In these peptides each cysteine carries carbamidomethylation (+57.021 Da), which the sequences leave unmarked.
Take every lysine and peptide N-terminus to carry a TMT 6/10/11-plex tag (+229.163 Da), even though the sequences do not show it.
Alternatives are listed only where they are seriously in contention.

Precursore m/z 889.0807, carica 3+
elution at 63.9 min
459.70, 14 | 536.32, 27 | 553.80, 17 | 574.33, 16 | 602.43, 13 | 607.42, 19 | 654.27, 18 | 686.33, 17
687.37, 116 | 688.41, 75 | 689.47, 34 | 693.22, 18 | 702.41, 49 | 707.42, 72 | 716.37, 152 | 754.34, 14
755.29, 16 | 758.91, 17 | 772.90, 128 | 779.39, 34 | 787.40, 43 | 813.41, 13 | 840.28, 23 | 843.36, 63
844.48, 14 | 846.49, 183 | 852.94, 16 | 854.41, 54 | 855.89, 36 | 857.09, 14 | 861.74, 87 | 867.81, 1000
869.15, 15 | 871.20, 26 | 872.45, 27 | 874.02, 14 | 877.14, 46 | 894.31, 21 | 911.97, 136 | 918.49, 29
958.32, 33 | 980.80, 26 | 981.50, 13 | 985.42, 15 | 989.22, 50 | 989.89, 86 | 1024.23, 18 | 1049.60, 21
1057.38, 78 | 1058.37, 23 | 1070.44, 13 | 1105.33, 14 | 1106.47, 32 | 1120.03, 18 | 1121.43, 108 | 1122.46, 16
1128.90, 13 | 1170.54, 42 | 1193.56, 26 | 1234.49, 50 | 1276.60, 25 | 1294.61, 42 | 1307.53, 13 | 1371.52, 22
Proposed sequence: TATVGGAMMGSTHIYDM[+15.9949]STVM[+15.9949]SR, 0.99
Bond coverage: 10 of 22 | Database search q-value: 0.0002 | Protein match: Splicing factor 3B subunit 2 (SF3B2, Q13435) | Species: Homo sapiens | Residues the ladder does not order: T1-A7, M17-R23
Peak annotations: 843.36 y7, 958.32 y8, 1121.43 y9, 1234.49 y10, 1371.52 y11, 787.40 b7, 918.49 b8, 1049.60 b9, 1106.47 b10, 1193.56 b11, 1294.61 b12, 772.90 b14²⁺, 854.41 b15²⁺, 911.97 b16²⁺, 1276.60 b12-H2O, 707.42 b13-H2O²⁺, 716.37 b6 or b13²⁺, 844.48 y7 13C, 1122.46 y9 13C

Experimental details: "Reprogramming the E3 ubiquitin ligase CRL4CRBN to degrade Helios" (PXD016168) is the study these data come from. Sample from Homo sapiens. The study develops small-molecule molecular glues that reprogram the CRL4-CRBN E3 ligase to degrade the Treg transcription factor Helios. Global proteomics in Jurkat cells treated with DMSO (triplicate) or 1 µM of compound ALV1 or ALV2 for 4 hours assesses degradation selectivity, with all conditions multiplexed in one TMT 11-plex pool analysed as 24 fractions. Experimental condition: run type: fraction series; strain: Jurkat; material: cells; health: T-cell acute lymphoblastic leukemia cell line; time: 4 hours; tmt channels: vehicle (DMSO) x3, ALV1 1 µM, ALV2 1 µM; fraction: 4. enzyme=trypsin. Recorded with CID fragmentation (instrument: Orbitrap Fusion Lumos). Fragment masses are of low resolution, good to about 0.5 m/z.